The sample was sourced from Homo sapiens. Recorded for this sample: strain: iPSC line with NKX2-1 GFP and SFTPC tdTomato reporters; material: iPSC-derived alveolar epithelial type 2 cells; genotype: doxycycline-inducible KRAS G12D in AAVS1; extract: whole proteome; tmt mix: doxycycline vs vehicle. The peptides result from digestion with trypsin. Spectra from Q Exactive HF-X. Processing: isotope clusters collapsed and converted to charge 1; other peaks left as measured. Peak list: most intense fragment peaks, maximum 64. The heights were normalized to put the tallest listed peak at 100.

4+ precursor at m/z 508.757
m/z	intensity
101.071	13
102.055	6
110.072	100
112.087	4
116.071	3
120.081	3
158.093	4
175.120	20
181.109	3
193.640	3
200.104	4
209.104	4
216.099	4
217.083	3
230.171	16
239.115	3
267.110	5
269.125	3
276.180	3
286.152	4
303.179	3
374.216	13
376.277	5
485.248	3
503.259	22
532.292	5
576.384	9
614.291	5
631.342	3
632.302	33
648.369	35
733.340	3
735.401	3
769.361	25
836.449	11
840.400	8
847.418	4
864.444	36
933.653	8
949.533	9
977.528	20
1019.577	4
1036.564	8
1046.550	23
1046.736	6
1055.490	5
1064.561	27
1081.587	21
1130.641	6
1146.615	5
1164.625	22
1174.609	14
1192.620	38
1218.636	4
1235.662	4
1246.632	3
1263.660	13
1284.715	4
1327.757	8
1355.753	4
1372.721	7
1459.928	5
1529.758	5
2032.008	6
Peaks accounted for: 175.12 y1 +R; 303.18 y2 +Q; 374.22 y3 +A; 503.26 y4 +E; 632.30 y5 +E; 769.36 y6 +H; 840.40 y7 +A; 1055.49 y9 +SQ; 193.64 b1++ +[+229.1629]-R; 648.37 b3 +FD; 735.40 b4 +S; 864.44 b5 +E; 977.53 b6 +L; 1064.56 b7 +S; 1192.62 b8 +Q; 1263.66 b9 +A; 1529.76 b11 +HE; 158.09 y1-NH3; 286.15 y2-NH3; 485.25 y4-H2O; 614.29 y5-H2O; 631.34 b3-NH3; 847.42 b5-NH3; 1046.55 b7-H2O; 1174.61 b8-H2O; 1246.63 b9-NH3; 836.45 a5; 949.53 a6; 1036.56 a7; 1164.63 a8; 1235.66 a9; 2032.01 precursor; 181.11 int. AH-CO; 200.10 int. QA; 209.10 int. AH; 216.10 int. SQ; 217.08 int. SE; 239.12 int. HE-CO; 267.11 int. HE; 101.07 Q immonium; 102.06 E immonium; 110.07 H immonium; 112.09 R-NH3 immonium; 120.08 F immonium; 230.17 intact tag
Ranked matches:
1. [+229.1629]-RFDSELSQAHEEAQR [0.99]
Modifications: a TMT 6/10/11-plex tag on the N-terminus | Monoisotopic mass: 2030.9973 Da | Bonds covered: 13 of 14 | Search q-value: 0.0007 | Taxon: Homo sapiens